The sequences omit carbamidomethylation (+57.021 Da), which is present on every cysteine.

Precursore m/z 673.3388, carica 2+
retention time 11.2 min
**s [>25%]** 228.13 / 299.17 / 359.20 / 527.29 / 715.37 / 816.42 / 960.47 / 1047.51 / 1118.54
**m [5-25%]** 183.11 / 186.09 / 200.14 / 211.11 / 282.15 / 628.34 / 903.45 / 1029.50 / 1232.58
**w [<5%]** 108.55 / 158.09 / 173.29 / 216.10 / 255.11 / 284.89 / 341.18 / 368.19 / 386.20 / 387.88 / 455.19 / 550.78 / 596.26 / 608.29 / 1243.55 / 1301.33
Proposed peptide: LNASGSTSTPAPSR, probability 0.99
Elemental formula: C54H92N18O22 | Calculated mass: 1344.6634 Da | Error: -0.2 ppm | Intensity explained: 94% | Backbone bonds with an ion: 10 of 13 | Measured neutral mass: 1344.663 Da | Residues the ladder does not order: P10-A11, P12-R14
Matched peaks:
* 158.09 = y1-17
* 186.09 = int. NA
* 200.14 = a2
* 211.11 = b2-17
* 216.10 = int. ASG
* 228.13 = b2
* 282.15 = b3-17
* 299.17 = b3
* 359.20 = y3
* 368.19 = b4-18
* 386.20 = b4
* 527.29 = y5
* 550.78 = y12-18^2
* 608.29 = y13-17^2
* 628.34 = y6
* 715.37 = y7
* 816.42 = y8
* 903.45 = y9
* 960.47 = y10
* 1029.50 = y11-18
* 1047.51 = y11
* 1118.54 = y12
* 1232.58 = y13

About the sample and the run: Source organism: Homo sapiens. Sample details: run type: fraction series; strain: Hep3B; material: cells; health: hepatocellular carcinoma; method: Q Exactive, data-dependent LC-MS/MS; fraction: fraction 22. Frag. method: HCD.